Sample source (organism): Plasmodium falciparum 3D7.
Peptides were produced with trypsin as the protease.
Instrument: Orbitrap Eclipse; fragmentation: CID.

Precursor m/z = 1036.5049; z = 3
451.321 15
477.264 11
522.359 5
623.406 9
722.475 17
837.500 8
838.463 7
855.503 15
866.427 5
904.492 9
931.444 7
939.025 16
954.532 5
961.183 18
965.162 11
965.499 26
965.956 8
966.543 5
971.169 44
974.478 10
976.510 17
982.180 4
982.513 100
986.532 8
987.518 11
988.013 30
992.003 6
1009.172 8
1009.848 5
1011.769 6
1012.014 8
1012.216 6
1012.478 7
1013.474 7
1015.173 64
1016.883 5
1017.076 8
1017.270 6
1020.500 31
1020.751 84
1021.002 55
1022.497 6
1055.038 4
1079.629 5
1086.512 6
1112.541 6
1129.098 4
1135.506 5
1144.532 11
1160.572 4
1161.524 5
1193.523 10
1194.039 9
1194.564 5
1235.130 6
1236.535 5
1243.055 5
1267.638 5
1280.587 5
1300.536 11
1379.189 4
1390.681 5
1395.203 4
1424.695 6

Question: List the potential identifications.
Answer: [TMTpro]-GDM[Oxidation]ELGDM[Oxidation]DK[TMTpro]ES[Phospho]LEDVTAK[TMTpro]
Chance of being right: 0.99

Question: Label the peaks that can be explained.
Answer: {"y1": 451.32, "b2": 477.26, "y2": 522.36, "y3": 623.41, "y4": 722.48, "y5": 837.50, "y10-H3PO4++": 855.50, "b5": 866.43, "y10++": 904.49, "b11++": 931.44, "b12-H3PO4++": 965.96, "y6": 966.54, "b7-CH4SO": 974.48, "y12-H3PO4++": 986.53, "prec-CH4SO+++": 1015.17, "b13-H3PO4++": 1022.50, "y7": 1079.63, "y14-H2O++": 1112.54, "y15-H3PO4++": 1129.10, "b15-H3PO4++": 1144.53, "b15++": 1193.52, "b9-CH4SO": 1236.54, "b16++": 1243.06, "b9": 1300.54}

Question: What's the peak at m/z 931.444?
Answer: The annotation at m/z 931.444 is b11++, which stands for the first 11 residues (GDMELGDMDKE), charge 2+.

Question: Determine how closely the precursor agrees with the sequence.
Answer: Using the theoretical m/z of 1036.5042, one obtains an error of +0.6 ppm.